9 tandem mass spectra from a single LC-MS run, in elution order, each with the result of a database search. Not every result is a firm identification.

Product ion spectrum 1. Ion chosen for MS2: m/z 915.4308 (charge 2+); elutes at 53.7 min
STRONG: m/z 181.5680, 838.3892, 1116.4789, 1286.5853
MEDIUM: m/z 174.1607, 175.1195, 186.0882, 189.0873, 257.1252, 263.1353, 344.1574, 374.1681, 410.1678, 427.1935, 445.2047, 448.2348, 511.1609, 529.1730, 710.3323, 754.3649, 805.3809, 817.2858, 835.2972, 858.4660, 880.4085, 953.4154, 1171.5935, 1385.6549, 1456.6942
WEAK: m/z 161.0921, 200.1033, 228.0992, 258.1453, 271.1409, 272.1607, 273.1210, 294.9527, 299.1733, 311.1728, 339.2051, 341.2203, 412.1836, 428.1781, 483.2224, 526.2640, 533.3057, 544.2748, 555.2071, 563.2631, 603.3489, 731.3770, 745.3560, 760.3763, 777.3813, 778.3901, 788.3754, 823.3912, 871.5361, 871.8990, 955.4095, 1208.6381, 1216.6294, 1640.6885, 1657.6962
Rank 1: TSGQAVK[Acetyl]YDGAFDC[Carbamidomethyl]LR, confident
Assigned peaks:
161.0921	a2
175.1195	y1
186.0882	GQ internal
189.0873	b2
200.1033	QA internal
228.0992	b3-18
257.1252	GQA internal
273.1210	SGQ internal
299.1733	QAV internal
341.2203	AVK[Acetyl] internal
344.1574	SGQA internal
374.1681	b4
427.1935	b5-18
428.1781	b5-17
445.2047	b5
448.2348	y3
526.2640	b6-18
544.2748	b6
563.2631	y4
710.3323	y5
838.3892	y7
953.4154	y8
1116.4789	y9
1286.5853	y10
1385.6549	y11
1456.6942	y12

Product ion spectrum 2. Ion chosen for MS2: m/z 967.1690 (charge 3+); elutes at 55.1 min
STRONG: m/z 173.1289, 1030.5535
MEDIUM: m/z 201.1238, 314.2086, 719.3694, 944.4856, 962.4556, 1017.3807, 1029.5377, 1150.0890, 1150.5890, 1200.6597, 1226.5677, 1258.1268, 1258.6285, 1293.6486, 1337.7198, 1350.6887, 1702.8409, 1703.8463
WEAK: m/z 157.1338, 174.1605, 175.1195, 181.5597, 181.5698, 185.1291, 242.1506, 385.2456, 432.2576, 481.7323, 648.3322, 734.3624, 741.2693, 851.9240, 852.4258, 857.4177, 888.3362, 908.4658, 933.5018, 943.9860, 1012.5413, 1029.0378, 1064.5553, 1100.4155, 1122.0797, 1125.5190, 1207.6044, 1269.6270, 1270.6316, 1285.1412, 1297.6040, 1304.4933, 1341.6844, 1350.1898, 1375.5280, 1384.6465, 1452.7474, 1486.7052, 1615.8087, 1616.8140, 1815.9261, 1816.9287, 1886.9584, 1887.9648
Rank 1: TVLATDGNAK[Acetyl]ALSYDHK[Acetyl]PTLASEK[Acetyl]SR, fairly confident
Assigned peaks:
157.1338	LA-28 internal
173.1289	a2
175.1195	y1
185.1291	LA internal
201.1238	b2
242.1506	AK[Acetyl] internal
314.2086	b3
385.2456	b4
432.2576	y3
648.3322	y5
719.3694	y6
851.9240	y14^2
852.4258	y14^2 13C
908.4658	y15^2
933.5018	y8
943.9860	y16^2
944.4856	y16^2 13C
1012.5413	y9-18
1029.0378	y17^2
1029.5377	y17^2 13C
1030.5535	y9
1064.5553	y18^2
1150.0890	y20^2
1150.5890	y20^2 13C
1200.6597	y10
1207.6044	y21^2
1258.1268	y22^2
1258.6285	y22^2 13C
1285.1412	y23-17^2
1293.6486	y23^2
1337.7198	y11
1341.6844	y24-17^2
1350.1898	y24^2
1350.6887	y24^2 13C
1452.7474	y12
1615.8087	y13
1616.8140	y13 13C
1702.8409	y14
1703.8463	y14 13C
1815.9261	y15
1816.9287	y15 13C
1886.9584	y16
1887.9648	y16 13C

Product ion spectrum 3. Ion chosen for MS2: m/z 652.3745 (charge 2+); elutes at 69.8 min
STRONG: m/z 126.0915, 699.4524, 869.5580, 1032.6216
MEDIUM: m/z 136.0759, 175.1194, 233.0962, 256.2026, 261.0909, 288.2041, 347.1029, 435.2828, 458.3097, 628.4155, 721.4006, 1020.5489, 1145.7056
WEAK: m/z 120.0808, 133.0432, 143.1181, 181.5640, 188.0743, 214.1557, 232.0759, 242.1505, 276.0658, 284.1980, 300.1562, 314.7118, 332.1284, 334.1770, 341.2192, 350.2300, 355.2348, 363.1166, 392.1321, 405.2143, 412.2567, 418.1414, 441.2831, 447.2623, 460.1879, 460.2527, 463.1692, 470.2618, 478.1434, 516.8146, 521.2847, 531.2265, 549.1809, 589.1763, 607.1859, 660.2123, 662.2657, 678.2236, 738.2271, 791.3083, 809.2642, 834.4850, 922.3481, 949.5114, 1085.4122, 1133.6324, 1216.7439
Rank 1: K[Acetyl]IADISLAAFGR, confident
Assigned peaks:
120.0808	imm F
126.0915	imm K(ac)-17
143.1181	a1
175.1194	y1
256.2026	a2
284.1980	b2
355.2348	b3
470.2618	b4
521.2847	y5
721.4006	y7
834.4850	y8
949.5114	y9
1020.5489	y10
1133.6324	y11

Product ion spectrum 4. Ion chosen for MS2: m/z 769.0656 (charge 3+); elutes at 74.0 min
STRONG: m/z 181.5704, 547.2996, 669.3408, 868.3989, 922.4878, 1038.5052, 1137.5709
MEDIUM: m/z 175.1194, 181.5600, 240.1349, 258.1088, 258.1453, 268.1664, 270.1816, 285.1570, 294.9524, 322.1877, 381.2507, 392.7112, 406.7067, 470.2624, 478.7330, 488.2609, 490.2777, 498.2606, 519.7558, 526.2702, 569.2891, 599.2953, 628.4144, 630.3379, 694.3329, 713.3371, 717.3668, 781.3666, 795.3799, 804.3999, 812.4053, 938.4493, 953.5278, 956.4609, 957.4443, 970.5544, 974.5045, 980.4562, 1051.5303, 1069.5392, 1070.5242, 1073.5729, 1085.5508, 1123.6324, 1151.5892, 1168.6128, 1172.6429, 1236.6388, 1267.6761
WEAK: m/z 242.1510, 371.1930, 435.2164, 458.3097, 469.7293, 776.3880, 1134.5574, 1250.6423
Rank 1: K[Acetyl]NWQNVGSLVVK[Acetyl]SSM[Oxidation]GPAFR, leaning
Assigned peaks:
175.1194	y1
240.1349	K[Acetyl]S-18 internal
258.1453	K[Acetyl]S internal
270.1816	VK[Acetyl] internal
285.1570	b2
322.1877	y2
406.7067	b6^2
435.2164	b7^2
469.7293	b8-18^2
478.7330	b8^2
490.2777	y4
519.7558	y9^2
526.2702	b9-18^2
547.2996	y5
569.2891	y10^2
599.2953	b4
630.3379	y6-64
694.3329	y6
713.3371	b5
717.3668	y7-64
781.3666	y7
795.3799	b6-17
804.3999	y8-64
812.4053	b6
868.3989	y8
938.4493	b8-18
956.4609	b8
974.5045	y9-64
1038.5052	y9
1051.5303	b9-18
1069.5392	b9
1073.5729	y10-64
1137.5709	y10
1151.5892	b10-17
1168.6128	b10
1172.6429	y11-64
1236.6388	y11
1250.6423	b11-17
1267.6761	b11

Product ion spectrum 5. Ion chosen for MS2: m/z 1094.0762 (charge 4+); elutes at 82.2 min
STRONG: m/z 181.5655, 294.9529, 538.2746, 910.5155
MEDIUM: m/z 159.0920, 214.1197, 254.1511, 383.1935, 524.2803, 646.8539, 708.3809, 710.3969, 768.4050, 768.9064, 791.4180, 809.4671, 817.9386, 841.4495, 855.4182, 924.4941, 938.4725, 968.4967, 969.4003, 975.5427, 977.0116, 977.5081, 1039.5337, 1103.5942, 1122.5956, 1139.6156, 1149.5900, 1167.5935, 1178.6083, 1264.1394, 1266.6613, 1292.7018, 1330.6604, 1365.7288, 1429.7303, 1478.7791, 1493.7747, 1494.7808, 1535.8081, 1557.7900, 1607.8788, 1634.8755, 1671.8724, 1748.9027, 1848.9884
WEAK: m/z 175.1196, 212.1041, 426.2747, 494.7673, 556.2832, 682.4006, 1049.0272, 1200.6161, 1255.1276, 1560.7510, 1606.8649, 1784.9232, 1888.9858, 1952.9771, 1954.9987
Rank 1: ALK[Acetyl]AFHVTPDK[Acetyl]WGVNVQTLSGSPANLQVYQAIM[Oxidation]K[Acetyl]PHER, fairly confident
Assigned peaks:
159.0920	imm W
175.1196	y1
214.1197	VN internal
383.1935	PDK[Acetyl] internal
426.2747	b4
524.2803	PANLQ internal
538.2746	y4
646.8539	b11^2
682.4006	a6
708.3809	y5
710.3969	b6
768.4050	b13^2
768.9064	b13^2 13C
791.4180	y6-64
809.4671	b7
817.9386	b14^2
855.4182	y6
910.5155	b8
924.4941	b16^2
968.4967	y7
975.5427	y8-64
977.0116	y16^2
977.5081	y16^2 13C
1039.5337	y8
1049.0272	y18^2
1103.5942	y9-64
1122.5956	b10
1149.5900	y9-18
1167.5935	y9
1255.1276	y22-17^2
1266.6613	y10-64
1292.7018	b11
1330.6604	y10
1365.7288	y11-64
1429.7303	y11
1478.7791	b12
1535.8081	b13
1557.7900	y12
1606.8649	y13-64
1607.8788	y13-64 13C
1634.8755	b14
1748.9027	b15
1784.9232	y14

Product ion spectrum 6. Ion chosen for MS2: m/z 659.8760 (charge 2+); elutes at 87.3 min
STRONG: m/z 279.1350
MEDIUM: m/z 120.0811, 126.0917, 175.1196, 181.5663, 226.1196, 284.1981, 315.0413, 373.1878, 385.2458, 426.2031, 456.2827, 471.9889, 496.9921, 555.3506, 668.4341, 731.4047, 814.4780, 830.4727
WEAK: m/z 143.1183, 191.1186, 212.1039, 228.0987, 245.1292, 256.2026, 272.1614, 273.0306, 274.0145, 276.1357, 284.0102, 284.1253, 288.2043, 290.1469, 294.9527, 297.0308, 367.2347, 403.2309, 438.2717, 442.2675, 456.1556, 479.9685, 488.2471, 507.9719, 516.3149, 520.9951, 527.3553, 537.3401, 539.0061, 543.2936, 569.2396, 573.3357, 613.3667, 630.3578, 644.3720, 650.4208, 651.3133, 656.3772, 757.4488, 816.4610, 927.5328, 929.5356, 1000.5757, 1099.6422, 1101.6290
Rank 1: K[Acetyl]ITAVIPQFPY, confident
Assigned peaks:
120.0811	imm F
126.0917	imm K(ac)-17
143.1183	a1
256.2026	a2
272.1614	TAV internal
279.1350	y2
284.1981	b2
367.2347	b3-18
373.1878	PQF internal
385.2458	b3
426.2031	y3
438.2717	b4-18
456.2827	b4
527.3553	a5
537.3401	b5-18
555.3506	b5
650.4208	b6-18
651.3133	y5
668.4341	b6

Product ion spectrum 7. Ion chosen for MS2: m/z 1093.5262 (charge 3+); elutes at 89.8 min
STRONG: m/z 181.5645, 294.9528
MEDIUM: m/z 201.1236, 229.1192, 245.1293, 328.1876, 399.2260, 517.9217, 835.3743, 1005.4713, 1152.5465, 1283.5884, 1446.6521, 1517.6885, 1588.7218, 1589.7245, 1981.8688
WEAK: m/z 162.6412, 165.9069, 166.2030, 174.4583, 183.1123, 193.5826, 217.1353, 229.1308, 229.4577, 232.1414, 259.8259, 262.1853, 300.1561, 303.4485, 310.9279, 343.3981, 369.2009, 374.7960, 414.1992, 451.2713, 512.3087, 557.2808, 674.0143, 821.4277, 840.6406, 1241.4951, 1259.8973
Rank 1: VEVVALNDPFITNDYAAYMFK[Acetyl]YDSTHGR, fairly confident
Assigned peaks:
201.1236	a2
229.1192	b2
232.1414	y2
328.1876	b3
369.2009	y3
399.2260	EVVA internal
414.1992	ALND internal
557.2808	y5
835.3743	y7
1005.4713	y8
1152.5465	y9
1283.5884	y10
1446.6521	y11
1517.6885	y12
1588.7218	y13
1589.7245	y13 13C

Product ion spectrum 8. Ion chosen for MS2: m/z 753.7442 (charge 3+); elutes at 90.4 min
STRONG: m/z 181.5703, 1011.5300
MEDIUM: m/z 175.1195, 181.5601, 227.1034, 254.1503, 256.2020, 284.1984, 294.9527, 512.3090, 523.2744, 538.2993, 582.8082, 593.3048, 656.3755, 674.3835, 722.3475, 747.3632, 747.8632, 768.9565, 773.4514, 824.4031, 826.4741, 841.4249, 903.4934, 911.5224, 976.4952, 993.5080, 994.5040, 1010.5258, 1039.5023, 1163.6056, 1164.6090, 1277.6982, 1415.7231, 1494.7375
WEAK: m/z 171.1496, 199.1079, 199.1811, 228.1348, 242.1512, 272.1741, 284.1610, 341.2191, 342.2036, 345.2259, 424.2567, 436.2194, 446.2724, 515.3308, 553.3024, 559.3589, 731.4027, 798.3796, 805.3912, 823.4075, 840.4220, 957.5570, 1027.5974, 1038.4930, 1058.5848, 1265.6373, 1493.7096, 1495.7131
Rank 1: ALGITFQLPEMDK[Acetyl]VDITK[Acetyl]R, fairly confident
Assigned peaks:
175.1195	y1
242.1512	b3
345.2259	y2
446.2724	y3
559.3589	y4
656.3755	y5-18
674.3835	y5
731.4027	b7
773.4514	y6
826.4741	b8-18
1058.5848	y8
1415.7231	y11

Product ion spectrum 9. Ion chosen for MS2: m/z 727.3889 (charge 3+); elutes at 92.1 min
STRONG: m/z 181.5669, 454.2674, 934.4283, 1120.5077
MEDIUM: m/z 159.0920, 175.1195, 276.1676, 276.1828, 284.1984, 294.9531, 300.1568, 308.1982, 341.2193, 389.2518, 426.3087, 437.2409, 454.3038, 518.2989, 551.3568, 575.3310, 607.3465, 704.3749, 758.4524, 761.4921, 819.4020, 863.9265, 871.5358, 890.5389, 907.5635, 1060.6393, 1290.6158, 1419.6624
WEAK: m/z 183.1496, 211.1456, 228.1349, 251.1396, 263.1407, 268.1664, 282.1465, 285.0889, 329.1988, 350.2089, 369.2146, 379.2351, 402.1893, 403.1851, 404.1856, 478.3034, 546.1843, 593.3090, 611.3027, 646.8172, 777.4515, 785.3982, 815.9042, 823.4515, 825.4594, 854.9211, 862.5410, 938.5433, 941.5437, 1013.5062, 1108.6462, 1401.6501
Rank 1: LK[Acetyl]GLPPLEK[Acetyl]WDDEWITR, leaning
Assigned peaks:
159.0920	imm W
175.1195	y1
183.1496	LP-28 internal
211.1456	LP internal
228.1349	K[Acetyl]G internal
268.1664	GLP internal
276.1676	y2
276.1828	b5^2
282.1465	EK[Acetyl]-18 internal
284.1984	b2
300.1568	EK[Acetyl] internal
308.1982	LPP internal
341.2193	b3
389.2518	y3
426.3087	a4
437.2409	PPLE internal
454.3038	b4
546.1843	WDDE internal
551.3568	b5
575.3310	y4
607.3465	PPLEK[Acetyl] internal
704.3749	y5
761.4921	b7
819.4020	y6
854.9211	y13-18^2
862.5410	a8
863.9265	y13^2
890.5389	b8
934.4283	y7
1060.6393	b9
1120.5077	y8
1290.6158	y9
1401.6501	y10-18
1419.6624	y10

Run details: This one is from Saccharomyces cerevisiae. Sample details: material: cells; medium: medium lacking leucine and uracil. Protease used: trypsin. Fragment spectra were generated by HCD and measured on Orbitrap Eclipse.